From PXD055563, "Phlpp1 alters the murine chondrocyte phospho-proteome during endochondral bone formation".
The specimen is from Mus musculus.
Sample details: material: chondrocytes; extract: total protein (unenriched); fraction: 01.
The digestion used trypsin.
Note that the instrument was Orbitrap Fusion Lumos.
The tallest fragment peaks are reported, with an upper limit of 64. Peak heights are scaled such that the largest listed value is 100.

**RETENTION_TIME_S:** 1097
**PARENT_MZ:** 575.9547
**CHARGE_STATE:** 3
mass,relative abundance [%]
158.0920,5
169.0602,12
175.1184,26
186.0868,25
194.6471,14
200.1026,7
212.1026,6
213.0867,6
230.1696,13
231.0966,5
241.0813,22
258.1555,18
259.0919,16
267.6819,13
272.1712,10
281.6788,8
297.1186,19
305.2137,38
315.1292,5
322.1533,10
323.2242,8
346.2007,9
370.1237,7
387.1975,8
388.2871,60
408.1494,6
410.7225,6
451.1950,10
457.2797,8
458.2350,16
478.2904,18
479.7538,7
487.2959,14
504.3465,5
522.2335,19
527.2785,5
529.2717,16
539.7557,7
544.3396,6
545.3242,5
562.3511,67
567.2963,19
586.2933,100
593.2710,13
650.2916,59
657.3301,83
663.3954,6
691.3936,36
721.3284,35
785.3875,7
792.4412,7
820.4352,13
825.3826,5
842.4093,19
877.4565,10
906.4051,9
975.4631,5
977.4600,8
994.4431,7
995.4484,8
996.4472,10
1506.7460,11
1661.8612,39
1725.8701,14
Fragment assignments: 175.1184: y1 +R, 322.1533: y2 +M(ox), 451.1950: y3 +E, 522.2335: y4 +A, 593.2710: y5 +A, 650.2916: y6 +G, 721.3284: y7 +A, 906.4051: y9 +GQ, 562.3511: b2 +K(tmtpro)E, 281.6788: b2++, 691.3936: b3 +E, 346.2007: b3++, 820.4352: b4 +E, 410.7225: b4++, 877.4565: b5 +G, 567.2963: b8++ +QAG, 158.0920: y1-NH3, 258.1555: y2-CH4SO, 387.1975: y3-CH4SO, 458.2350: y4-CH4SO, 529.2717: y5-CH4SO, 586.2933: y6-CH4SO, 657.3301: y7-CH4SO, 785.3875: y8-CH4SO, 842.4093: y9-CH4SO, 544.3396: b2-H2O, 545.3242: b2-NH3, 663.3954: a3, 792.4412: a4, 200.1026: int AGA, 297.1186: int EGQ-H2O, 315.1292: int EGQ, 305.2137: tag ion
Hits:
1) K(tmtpro)EEEGQAGAAEM(ox)R	fairly high, 90%
Modifications: a TMTpro tag on K1 and oxidation on M12
Formula: C63[13C]7H117N19[15N]2O27S
Precursor mass error: +5.7 ppm
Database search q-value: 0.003
Protein match: CDK5 regulatory subunit-associated protein 3 (Cdk5rap3, Q99LM2)
Position in protein: 146-158
Order not fixed by the main ion series: K1-E2